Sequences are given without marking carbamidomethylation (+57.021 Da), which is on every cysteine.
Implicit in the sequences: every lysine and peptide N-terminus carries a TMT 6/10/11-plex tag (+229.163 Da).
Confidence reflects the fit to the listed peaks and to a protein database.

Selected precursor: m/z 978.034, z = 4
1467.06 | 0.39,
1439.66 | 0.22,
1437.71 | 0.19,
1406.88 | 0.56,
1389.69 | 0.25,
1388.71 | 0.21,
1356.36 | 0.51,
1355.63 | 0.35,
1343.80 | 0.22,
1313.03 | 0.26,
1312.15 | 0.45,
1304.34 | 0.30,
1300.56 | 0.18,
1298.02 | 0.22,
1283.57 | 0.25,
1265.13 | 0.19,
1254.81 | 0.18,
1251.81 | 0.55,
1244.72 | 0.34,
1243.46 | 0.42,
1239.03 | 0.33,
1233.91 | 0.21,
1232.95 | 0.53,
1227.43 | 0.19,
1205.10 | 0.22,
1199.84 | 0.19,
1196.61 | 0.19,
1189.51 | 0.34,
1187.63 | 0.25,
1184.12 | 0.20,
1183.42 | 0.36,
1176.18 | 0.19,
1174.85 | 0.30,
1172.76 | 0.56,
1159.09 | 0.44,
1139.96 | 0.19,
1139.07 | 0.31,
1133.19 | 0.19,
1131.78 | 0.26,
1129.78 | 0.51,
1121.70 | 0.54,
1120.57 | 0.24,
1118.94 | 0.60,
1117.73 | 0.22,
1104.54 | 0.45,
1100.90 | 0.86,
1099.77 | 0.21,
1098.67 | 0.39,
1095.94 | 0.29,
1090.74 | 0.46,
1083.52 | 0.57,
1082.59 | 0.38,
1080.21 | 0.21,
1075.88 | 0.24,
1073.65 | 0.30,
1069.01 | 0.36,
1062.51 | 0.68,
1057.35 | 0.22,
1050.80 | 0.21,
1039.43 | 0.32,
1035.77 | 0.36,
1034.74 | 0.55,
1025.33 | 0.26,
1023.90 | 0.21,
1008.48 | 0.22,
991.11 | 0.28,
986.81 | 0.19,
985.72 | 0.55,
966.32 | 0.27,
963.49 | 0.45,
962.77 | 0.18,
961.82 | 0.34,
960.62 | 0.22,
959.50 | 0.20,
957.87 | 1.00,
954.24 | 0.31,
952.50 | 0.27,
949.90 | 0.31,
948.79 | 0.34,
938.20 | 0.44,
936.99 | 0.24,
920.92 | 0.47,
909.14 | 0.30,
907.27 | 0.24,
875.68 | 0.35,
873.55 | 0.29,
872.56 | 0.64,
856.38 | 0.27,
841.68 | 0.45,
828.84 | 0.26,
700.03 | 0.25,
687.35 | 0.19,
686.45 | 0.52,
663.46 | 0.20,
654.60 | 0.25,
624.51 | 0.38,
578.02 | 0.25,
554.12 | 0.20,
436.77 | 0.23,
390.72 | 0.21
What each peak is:
624.51	y3 +FTK
1034.74	y7
1025.33	y14(2+)
1082.59	y15(2+) +N(+0.98)
856.38	y19(3+)
1312.15	y20(2+) +G
1355.63	y21(2+) +S
938.20	y22(3+) +T
686.45	b4
872.56	b5 +W
985.72	b6 +L
1098.67	b7 +L
1199.84	b8 +T
1343.80	b10 +SG
1388.71	b21(2+)
1467.06	b23(2+) +VG
1062.51	b25(3+) +HD
960.62	y6-NH3
1050.80	b17-H2O(2+)
687.35	b4 13C
986.81	b6 13C
1035.77	y7 13C
1099.77	b7 13C
Interpretation: INTQWLLTSGTTEAN(+0.98)AWKSTLVGHDTFTK (tentative); INTQWLLTSGTTEANAWKSTLVGHDTFTK picked at isotope +1 (doubtful)
Deamidation and a 13C precursor both add about 1 Da.
Organism: Streptomyces avidinii
Neutral mass: 3908.107 Da

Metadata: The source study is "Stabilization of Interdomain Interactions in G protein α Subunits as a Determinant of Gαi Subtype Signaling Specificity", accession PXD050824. Species of origin: Homo sapiens. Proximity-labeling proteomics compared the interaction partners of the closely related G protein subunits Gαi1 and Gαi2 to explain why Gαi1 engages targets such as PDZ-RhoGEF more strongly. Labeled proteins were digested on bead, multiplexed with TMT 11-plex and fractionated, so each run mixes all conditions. Enzyme: trypsin. Fragment spectra were generated by CID and measured on Orbitrap Fusion. Expect fragment mass errors of up to 0.5 m/z.